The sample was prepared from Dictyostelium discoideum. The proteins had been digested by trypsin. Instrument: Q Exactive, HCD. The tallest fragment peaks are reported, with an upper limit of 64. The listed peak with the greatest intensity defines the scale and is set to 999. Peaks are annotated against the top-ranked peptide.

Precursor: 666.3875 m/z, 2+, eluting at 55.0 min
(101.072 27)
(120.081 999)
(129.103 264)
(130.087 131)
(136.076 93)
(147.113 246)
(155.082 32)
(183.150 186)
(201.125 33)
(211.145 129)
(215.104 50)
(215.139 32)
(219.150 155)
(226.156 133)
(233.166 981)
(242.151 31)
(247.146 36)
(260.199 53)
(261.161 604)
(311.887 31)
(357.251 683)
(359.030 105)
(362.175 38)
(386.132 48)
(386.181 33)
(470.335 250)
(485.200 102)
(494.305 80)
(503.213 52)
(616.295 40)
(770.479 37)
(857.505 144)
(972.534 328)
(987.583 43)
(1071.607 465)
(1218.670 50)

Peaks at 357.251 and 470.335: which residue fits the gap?
Here the gap is 113.084, a match for leucine or isoleucine (L/I) with its residue mass of 113.084.

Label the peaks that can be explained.
| m/z | ion |
|---|---|
| 147.11 | y1 |
| 260.20 | y2 |
| 357.25 | y3 |
| 470.34 | y4 |
| 770.48 | y7 |
| 857.51 | y8 |
| 972.53 | y9 |
| 1071.61 | y10 |
| 1218.67 | y11 |
| 261.16 | b2 |
| 129.10 | y1-H2O |
| 130.09 | y1-NH3 |
| 233.17 | a2 |
| 183.15 | int. LP-CO |
| 211.15 | int. LP |
| 215.10 | int. VD |
| 219.15 | int. FV-CO |
| 247.15 | int. FV |
| 120.08 | imm(F) |

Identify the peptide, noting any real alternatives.
IFVDSNSVLPIK 99%

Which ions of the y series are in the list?
y1, y2, y3, y4, y7, y8, y9, y10 and y11.

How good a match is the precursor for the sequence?
Against the calculated m/z of 666.3821, the error is +8.1 ppm.